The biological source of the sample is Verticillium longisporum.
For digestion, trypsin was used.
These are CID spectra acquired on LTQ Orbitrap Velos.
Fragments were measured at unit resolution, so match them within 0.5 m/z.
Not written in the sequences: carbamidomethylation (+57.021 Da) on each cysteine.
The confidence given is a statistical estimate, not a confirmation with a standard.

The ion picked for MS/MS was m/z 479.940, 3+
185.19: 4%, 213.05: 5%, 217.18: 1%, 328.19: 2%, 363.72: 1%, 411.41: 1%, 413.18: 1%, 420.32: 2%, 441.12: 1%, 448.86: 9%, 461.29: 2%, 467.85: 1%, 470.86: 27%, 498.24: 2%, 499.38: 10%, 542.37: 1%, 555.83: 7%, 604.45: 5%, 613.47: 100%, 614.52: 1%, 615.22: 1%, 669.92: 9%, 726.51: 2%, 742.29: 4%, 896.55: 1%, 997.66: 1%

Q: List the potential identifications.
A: VLDLTGLSDIHVR
Match confidence: high

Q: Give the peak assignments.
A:
726.51: y6
420.32: y7^2
997.66: y9
499.38: y9^2
555.83: y10^2
613.47: y11^2
669.92: y12^2
213.05: b2
328.19: b3
542.37: b5
604.45: y11-18^2
185.19: a2
448.86: y8^2 or b9-18^2

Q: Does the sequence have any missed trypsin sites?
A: No, none.

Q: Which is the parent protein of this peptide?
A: galacturonan 1,4-alpha-galacturonidase (BN1723_001487, A0A0G4KF61), residues 93 to 105; number of other genes with the same peptide: 3.

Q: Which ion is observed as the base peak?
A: The ion y11^2 accounts for m/z 613.47: the last 11 residues (DLTGLSDIHVR), charge 2+.